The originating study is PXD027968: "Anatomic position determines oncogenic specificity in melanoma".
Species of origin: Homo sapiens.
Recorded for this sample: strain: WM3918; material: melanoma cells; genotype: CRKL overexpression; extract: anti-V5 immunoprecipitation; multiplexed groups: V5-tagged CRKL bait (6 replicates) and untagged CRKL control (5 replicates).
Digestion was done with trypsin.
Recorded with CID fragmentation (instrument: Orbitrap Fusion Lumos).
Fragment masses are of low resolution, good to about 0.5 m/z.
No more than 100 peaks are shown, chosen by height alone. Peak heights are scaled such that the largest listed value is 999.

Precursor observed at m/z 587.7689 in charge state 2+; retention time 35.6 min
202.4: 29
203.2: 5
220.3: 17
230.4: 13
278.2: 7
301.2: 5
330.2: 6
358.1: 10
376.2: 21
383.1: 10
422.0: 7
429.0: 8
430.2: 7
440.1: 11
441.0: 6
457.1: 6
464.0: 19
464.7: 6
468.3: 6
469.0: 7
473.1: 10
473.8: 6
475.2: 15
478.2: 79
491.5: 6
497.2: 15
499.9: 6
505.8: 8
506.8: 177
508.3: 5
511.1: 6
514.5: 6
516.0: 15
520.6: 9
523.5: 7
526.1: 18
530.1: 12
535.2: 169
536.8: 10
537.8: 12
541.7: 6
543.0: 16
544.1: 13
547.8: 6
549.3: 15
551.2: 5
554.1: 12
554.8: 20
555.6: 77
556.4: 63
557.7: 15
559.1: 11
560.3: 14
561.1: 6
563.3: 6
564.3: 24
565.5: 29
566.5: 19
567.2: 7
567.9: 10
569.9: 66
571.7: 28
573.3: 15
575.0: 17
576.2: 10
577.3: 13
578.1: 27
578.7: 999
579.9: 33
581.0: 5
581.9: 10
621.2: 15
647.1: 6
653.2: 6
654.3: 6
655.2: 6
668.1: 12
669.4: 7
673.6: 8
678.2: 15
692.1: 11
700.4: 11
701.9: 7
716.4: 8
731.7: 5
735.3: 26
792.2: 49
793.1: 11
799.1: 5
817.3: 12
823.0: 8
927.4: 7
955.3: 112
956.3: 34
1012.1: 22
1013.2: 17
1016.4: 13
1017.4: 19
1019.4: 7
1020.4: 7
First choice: (+229.16)-GGYGGGGGYGGS [99%]
Chemical formula: C47[13C]4H72N13[15N]O18; Precursor mass error: -1.8 ppm; Intensity explained: 51%; Precursor neutral mass: 1173.523 Da; Order not fixed by the main ion series: G1-G4, G11-S12
Fragment matches: b4 (564.3), b7 (735.3), b8 (792.2), b9 (955.3), b10 (1012.1), b3 or b10(2+) (506.8), precursor-H2O(2+) (578.7), b8 isotope (793.1), b9 isotope (956.3), b10 isotope (1013.2)